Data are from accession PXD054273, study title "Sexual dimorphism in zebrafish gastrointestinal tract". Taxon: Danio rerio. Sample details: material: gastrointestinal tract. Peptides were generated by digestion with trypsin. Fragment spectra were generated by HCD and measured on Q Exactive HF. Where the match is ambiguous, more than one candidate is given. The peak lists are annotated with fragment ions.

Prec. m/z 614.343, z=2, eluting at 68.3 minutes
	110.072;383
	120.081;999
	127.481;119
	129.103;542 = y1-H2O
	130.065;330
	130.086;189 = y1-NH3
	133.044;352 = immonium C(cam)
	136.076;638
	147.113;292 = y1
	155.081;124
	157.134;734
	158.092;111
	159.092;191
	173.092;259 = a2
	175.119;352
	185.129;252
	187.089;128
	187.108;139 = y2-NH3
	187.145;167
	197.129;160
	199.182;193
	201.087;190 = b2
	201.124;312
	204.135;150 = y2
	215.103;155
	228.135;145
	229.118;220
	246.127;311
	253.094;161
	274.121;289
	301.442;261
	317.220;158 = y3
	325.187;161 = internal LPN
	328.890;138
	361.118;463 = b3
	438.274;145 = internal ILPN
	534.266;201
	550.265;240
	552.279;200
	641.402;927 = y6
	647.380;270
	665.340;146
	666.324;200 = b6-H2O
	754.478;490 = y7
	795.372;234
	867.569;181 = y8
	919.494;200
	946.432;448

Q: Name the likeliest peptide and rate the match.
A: {"AEC[Carbamidomethyl]ILPNILGK": "secure, 99%"}